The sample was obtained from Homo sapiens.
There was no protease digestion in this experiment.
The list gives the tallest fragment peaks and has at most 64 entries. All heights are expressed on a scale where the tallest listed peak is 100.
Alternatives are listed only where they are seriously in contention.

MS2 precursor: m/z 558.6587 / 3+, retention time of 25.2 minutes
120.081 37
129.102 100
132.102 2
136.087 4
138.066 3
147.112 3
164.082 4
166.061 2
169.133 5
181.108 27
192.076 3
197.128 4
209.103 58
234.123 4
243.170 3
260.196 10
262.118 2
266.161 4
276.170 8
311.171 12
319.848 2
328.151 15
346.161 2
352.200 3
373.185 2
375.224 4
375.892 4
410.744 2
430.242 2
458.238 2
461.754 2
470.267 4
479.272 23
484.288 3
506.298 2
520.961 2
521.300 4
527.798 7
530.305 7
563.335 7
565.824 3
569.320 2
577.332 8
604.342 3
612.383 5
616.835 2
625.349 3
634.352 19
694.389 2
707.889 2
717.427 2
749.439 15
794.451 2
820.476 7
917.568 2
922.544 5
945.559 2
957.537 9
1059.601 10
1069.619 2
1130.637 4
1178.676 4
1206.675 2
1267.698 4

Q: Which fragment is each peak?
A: 209.10 [b2] | 120.08 [immonium F] | 181.11 [a2] | 479.27 [b8 2+] | 634.35 [b11 2+] | 328.15 [b3-H2O] | 311.17 [int. PVN] | 260.20 [y2] | 957.54 [b8] | 276.17 [int. FK] | 577.33 [b10 2+] | 527.80 [b9 2+] | 169.13 [int. PV-CO] | 234.12 [int. NF-CO] | 470.27 [b8-H2O 2+] | 266.16 [int. HK] | 1267.70 [b11] | 197.13 [int. PV] | 243.17 [y2-NH3] | 625.35 [b11-H2O 2+] | 484.29 [int. LRVD] | 346.16 [b3] | 717.43 [y6] | 262.12 [int. NF] | 132.10 [y1] | 458.24 [int. PVNF] | 707.89 [b12 2+] | 1069.62 [y9-H2O]

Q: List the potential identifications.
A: HAHKLRVDPVNFKL
Probability correct: 99%

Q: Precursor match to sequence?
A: From the calculated m/z, 558.6581, an error of +1.0 ppm follows.

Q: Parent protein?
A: Hemoglobin subunit alpha (HBA1, P69905), residues 88 to 101 (other genes whose proteins hold it: 1).